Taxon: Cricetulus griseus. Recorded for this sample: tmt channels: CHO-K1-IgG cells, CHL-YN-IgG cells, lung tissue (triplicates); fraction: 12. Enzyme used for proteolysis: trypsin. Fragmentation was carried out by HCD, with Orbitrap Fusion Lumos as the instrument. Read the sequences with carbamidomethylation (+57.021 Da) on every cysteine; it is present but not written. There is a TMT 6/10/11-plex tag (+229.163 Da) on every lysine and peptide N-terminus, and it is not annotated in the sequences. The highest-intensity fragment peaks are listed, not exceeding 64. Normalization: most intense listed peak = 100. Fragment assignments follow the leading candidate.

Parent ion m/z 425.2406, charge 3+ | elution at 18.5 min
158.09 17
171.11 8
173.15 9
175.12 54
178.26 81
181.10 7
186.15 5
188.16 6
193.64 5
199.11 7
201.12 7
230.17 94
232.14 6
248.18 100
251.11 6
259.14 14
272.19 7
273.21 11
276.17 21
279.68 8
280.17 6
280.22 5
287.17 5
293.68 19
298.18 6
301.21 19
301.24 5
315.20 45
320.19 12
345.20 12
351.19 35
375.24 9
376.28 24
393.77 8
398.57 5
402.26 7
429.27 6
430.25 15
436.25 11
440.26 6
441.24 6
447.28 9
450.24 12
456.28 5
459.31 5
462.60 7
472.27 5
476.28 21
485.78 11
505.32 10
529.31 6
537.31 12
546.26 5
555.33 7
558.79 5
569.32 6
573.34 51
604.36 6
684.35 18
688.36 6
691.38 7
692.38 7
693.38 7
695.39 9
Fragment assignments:
- y1-NH3, 158.09
- y1, 175.12
- tag ion, 230.17
- y2-NH3, 259.14
- a1, 273.21
- y2, 276.17
- int PTV-H2O, 280.17
- y5^2+, 287.17
- b3^2+, 293.68
- int PTV, 298.18
- b1, 301.21
- b4^2+, 351.19
- y3, 375.24
- a2, 402.26
- b2, 430.25
- b6-H2O^2+, 441.24
- b6^2+, 450.24
- y4, 476.28
- y5-H2O, 555.33
- b3-NH3, 569.32
- y5, 573.34
- b4-NH3, 684.35
- y6, 688.36
Best candidate: AERDPTVTR
Certainty: firm
Modifications: only the fixed ones | Molecular formula: C50[13C]4H93N16[15N]O18 | Explained intensity: 47% | From protein: Laminin subunit alpha-3 isoform X2 (Lama3, A0A9J7GQA8) | Protein positions: 272-280 | Observed mass: 1272.700 Da | Order not fixed by the main ion series: none